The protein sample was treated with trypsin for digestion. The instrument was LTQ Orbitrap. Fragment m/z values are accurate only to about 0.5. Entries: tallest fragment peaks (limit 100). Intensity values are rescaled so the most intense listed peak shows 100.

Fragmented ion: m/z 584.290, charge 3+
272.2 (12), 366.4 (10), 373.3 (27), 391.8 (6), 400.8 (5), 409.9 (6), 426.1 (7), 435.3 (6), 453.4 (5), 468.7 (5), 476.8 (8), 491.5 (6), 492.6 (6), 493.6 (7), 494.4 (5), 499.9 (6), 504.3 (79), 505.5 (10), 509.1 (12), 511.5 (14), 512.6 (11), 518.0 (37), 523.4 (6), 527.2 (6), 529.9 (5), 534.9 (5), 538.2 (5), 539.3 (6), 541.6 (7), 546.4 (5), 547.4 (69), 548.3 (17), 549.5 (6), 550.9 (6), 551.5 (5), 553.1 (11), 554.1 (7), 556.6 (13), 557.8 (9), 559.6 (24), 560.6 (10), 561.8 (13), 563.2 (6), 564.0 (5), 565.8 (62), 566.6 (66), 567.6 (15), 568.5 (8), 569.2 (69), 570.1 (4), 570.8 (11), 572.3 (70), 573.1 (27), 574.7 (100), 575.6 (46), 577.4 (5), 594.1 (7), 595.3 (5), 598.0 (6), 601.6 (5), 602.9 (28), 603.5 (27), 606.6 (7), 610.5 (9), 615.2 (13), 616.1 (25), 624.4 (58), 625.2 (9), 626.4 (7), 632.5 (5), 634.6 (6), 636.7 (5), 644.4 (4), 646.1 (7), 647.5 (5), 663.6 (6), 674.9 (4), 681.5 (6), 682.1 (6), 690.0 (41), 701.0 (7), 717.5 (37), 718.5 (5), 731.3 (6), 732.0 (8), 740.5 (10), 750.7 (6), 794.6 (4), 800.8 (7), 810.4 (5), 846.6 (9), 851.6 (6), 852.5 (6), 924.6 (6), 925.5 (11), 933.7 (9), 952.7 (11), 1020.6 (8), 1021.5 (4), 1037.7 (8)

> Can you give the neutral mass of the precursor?
M = (m/z − 1.00728) × 3 = 1749.848 Da.

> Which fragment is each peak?
  272.2 y2
  373.3 y3
  504.3 y4
  717.5 y6
  846.6 y7
  1020.6 y9
  602.9 y11^2+
  547.4 b4
  644.4 b5
  366.4 b6^2+
  518.0 b9^2+
  574.7 b10^2+
  624.4 b11^2+
  690.0 b12^2+
  740.5 b13^2+
  626.4 b5-H2O
  509.1 b9-H2O^2+
  505.5 y4 isotope
  548.3 b4 isotope
  718.5 y6 isotope
  1021.5 y9 isotope

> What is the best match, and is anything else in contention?
RKFDPSSSENVMTPR 99%

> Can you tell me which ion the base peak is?
The peak at m/z 574.7 is the ion b10^2+, which here means the first 10 residues (RKFDPSSSEN), charge 2+.

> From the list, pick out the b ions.
b4, b5, b6, b9, b10, b11, b12 and b13.